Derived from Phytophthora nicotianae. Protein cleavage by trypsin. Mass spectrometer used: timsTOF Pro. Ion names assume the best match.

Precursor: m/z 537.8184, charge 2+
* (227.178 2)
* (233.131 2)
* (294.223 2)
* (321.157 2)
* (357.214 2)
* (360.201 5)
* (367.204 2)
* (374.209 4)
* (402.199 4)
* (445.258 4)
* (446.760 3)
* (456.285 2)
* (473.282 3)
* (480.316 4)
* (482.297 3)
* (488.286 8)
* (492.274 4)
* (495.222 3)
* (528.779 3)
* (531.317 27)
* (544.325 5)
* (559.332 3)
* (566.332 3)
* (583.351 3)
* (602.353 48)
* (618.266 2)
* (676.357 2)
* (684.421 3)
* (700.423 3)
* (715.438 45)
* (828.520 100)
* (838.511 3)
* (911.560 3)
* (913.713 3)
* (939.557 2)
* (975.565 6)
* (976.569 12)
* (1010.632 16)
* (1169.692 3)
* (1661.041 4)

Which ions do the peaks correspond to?
y5 at 531.317, y6 +A at 602.353, y7 +L at 715.438, y8 +L at 828.520, y9 +M[+15.9949] at 975.565, y9++ at 488.286, b3 +VM[+15.9949]L at 360.201, b4 +L at 473.282, b5 +A at 544.325, y9-CH4SO at 911.560, y9-CH4SO++ at 456.285, LL internal at 227.178

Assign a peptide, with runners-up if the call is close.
{"VM[+15.9949]LLAPTSVK": "99%"}

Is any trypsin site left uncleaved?
It has none.

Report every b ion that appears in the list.
b3, b4 and b5.

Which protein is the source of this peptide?
Amino acid transporter transmembrane domain-containing protein (L914_08008, W2GX66), residues 78 to 87 (other genes whose proteins hold it: 5).

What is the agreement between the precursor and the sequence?
Theoretical m/z 537.8150; mass error +6.3 ppm.